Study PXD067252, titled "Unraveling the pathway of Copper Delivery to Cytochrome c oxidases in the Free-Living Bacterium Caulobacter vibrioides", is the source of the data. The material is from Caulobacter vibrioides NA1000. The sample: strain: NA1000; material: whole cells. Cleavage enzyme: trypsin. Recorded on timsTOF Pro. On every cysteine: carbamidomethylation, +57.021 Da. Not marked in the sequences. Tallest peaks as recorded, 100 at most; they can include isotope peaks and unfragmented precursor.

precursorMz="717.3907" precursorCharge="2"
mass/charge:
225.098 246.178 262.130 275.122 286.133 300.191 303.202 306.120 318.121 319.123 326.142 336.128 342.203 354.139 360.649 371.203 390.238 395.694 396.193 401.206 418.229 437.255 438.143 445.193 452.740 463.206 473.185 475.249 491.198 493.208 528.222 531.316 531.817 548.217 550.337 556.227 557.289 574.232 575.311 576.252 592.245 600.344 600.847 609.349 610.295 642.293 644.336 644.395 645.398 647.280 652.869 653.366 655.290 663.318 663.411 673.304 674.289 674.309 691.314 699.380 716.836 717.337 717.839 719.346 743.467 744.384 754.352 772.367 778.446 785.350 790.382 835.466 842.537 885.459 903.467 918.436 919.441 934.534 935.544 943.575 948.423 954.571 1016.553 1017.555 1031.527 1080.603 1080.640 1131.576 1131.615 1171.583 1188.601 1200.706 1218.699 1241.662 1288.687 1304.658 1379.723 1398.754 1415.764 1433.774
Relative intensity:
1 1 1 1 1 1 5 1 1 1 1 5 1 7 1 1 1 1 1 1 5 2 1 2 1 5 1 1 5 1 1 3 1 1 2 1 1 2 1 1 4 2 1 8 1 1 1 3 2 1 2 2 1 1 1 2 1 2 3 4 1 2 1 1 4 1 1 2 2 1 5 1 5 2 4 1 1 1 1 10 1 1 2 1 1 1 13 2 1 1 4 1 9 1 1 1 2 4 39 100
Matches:
* ESHHTVVLIDGVK - very strong, 99%
Error: -0.4 ppm | Matched intensity: 69% | Bonds covered: 12 of 12 | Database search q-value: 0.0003 | Organism: Caulobacter vibrioides | Observed mass: 1432.767 Da | Termini: one end was not made by the enzyme | Order not shown by the fragments: none
Interpreted peaks:
ion	m/z
y2	246.178
y3	303.202
y4	418.229
y5	531.316
y6	644.395
y7	743.467
y8	842.537
y9	943.575
y10	1080.640
y11²⁺	609.349
y12²⁺	652.869
b3	354.139
b4	491.198
b5	592.245
b6	691.314
b7	790.382
b7²⁺	395.694
b8	903.467
b9	1016.553
b10	1131.576
b11	1188.601
b12²⁺	644.336
y4-NH3	401.206
y11-H2O²⁺	600.344
b3-H2O	336.128
b4-H2O	473.185
b5-H2O	574.232
b6-H2O	673.304
b7-H2O	772.367
b8-H2O	885.459
b10-H2O²⁺	557.289
a3	326.142
a4	463.206
a6	663.318
prec	1433.774
TVV internal	300.191
LID internal	342.203
b7²⁺ 13C	396.193
y11-H2O²⁺ 13C	600.847
y6 13C	645.398
y12²⁺ 13C	653.366
b9 13C	1017.555